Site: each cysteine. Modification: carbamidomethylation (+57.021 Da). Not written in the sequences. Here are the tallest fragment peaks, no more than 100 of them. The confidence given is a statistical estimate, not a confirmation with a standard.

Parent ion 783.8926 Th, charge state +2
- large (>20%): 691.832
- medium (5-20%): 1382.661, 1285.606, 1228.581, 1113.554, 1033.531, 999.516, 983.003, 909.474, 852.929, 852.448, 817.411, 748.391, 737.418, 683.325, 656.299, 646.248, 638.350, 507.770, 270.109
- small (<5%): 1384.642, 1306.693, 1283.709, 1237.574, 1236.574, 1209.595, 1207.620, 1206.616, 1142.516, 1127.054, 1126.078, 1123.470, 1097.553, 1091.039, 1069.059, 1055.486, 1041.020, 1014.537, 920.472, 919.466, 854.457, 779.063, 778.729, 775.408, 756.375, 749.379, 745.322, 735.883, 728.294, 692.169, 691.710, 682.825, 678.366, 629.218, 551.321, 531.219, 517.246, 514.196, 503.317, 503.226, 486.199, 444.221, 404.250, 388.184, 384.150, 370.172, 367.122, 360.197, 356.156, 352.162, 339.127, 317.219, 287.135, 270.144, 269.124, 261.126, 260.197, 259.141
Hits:
  ALPGDNFDVSFSGLK: almost certain
PTMs: none; Chemical formula: C71H107N17O23; Monoisotopic mass: 1565.7726 Da; Error: -1.2 ppm; Share of listed intensity explained: 56%; Bonds covered: 12 of 14; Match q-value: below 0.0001
What each peak is: y2 260.20 | int(PGD) 270.11 | y3 317.22 | int(PGDN) 384.15 | y4 404.25 | int(PGDNF) 531.22 | y5 551.32 | y6 638.35 | int(PGDNFD) 646.25 | y13-H2O++ 682.83 | y13-NH3++ 683.33 | y13++ 691.83 | y7 737.42 | y8 852.45 | y9 999.52 | y10 1113.55 | y11 1228.58 | y12 1285.61 | y13 1382.66

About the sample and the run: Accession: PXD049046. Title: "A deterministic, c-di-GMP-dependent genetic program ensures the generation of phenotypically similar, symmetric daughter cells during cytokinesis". Organism of origin: Myxococcus xanthus. Sample details: material: cells; treatment: biotin 100 µM and cephalexin 35 µg/ml; time: 4 h; medium: 1% CTT liquid medium; extract: streptavidin enrichment of biotinylated proteins, on-bead tryptic digest. The peptides result from digestion with trypsin. Instrument = Orbitrap Exploris 480; fragmentation = HCD.